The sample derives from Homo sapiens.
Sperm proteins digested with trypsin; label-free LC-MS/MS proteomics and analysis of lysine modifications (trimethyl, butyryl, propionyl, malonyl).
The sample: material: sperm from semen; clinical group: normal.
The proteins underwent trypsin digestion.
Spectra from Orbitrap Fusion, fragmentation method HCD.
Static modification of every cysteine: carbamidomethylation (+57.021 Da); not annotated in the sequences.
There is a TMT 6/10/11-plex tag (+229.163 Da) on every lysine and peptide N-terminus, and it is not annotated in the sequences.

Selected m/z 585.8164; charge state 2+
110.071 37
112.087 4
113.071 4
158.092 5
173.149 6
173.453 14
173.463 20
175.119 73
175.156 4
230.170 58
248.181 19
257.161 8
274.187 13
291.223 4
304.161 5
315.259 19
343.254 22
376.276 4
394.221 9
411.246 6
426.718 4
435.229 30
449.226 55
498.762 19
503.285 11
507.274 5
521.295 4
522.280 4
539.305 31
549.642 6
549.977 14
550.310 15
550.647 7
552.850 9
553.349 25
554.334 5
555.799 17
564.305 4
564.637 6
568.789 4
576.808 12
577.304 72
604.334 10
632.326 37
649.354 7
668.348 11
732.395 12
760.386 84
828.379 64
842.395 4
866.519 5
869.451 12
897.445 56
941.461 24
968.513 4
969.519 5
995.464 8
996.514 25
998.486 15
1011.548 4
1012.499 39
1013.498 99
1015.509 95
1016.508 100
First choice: ICEQHVR
Certainty: 0.99
Modifications: only the fixed ones
Elemental formula: C46[13C]4H84N15[15N]O14S
Mass error: +0.4 ppm
Matched intensity: 55%
Backbone bonds with an ion: 6 of 6
Protein's organism: Homo sapiens
Precursor neutral mass: 1169.618 Da
Residues whose order the peaks leave open: none
Explained peaks: immonium H 110.071 | immonium R-NH3 112.087 | y1-NH3 158.092 | y1 175.119 | tag ion 230.170 | y2-NH3 257.161 | y2 274.187 | a1 315.259 | b1 343.254 | y3-NH3 394.221 | y3 411.246 | b5^2+ 449.226 | b6^2+ 498.762 | b2 503.285 | y4-H2O 521.295 | y4-NH3 522.280 | y4 539.305 | p-H2O^2+ 576.808 | p-NH3^2+ 577.304 | a3 604.334 | b3 632.326 | y5 668.348 | a4 732.395 | b4 760.386 | y6 828.379 | a5 869.451 | b5 897.445 | a6 968.513 | a6 13C 969.519 | b6 996.514